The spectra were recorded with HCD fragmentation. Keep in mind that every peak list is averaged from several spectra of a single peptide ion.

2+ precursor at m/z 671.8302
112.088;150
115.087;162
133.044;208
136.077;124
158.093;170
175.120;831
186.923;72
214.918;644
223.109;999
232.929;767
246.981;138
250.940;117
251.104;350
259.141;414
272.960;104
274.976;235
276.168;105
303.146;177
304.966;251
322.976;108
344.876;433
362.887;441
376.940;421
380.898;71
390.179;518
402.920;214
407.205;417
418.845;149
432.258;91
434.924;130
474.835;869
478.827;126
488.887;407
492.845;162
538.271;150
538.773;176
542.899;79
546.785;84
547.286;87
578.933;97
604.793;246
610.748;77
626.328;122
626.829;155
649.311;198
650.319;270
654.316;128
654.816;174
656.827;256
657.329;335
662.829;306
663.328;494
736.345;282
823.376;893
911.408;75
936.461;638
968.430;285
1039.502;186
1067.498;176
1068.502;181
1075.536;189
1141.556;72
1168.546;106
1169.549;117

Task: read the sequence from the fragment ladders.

The neutral mass calculated from the precursor m/z 671.8302 and charge 2+ is 1341.646 Da.

y series, read from the C-terminus, starting from water plus a proton (19.018):
y1 175.120: +156.102 = R
y2 276.168: +101.048 = T
y(n) 432.258: +156.090 = possibly R, or G + V (order not shown)
y(n) 649.311: +217.053 = possibly C + N (order not shown)
y(n) 736.345: +87.034 = S
y(n) 823.376: +87.031 = S
y(n) 936.461: +113.085 = L/I
Subtract the last y ion from the whole peptide (MH+): 406.19 = a gap (residues unknown)

b-ion ladder, read starting at the N-terminus, from a single proton (1.007):
b2 251.104: +250.097 = possibly C + F, or S + Y (order not shown)
b3 407.205: +156.101 = R
b(n) 911.408: +504.203 = a gap (residues unknown)
b(n) 968.430: +57.022 = G
b(n) 1067.498: +99.068 = V
b(n) 1168.546: +101.048 = T
Between the last b ion and the whole peptide (MH+ - H2O): 156.10 = R

Combined: (250.097 Da)RLSS(217.053 Da)GVTR. These steps give only the mass of each gap. Any L could be I.

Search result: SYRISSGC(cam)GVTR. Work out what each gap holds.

SY weighs 250.095, for the gap of 250.097.
GC(cam) weighs 217.052, for the gap of 217.053.
Total: 1341.646 Da calculated, 1341.646 Da from the precursor.

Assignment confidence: 99%
Assignments:
m/z 175.120: y1
m/z 276.168: y2
m/z 432.258: y4
m/z 649.311: y6
m/z 736.345: y7
m/z 823.376: y8
m/z 936.461: y9
m/z 546.785: y10++
m/z 251.104: b2
m/z 407.205: b3
m/z 911.408: b8
m/z 968.430: b9
m/z 1067.498: b10
m/z 1168.546: b11
m/z 158.093: y1-NH3
m/z 259.141: y2-NH3
m/z 1075.536: y10-NH3
m/z 538.271: y10-NH3++
m/z 390.179: b3-NH3
m/z 223.109: a2
m/z 1039.502: a10
m/z 662.829: p-H2O++
m/z 112.088: immonium R-NH3
m/z 133.044: immonium C(cam)
m/z 136.077: immonium Y
m/z 538.773: y10-NH3++ isotope
m/z 547.286: y10++ isotope
m/z 663.328: p-H2O++ isotope
m/z 1068.502: b10 isotope
m/z 1169.549: b11 isotope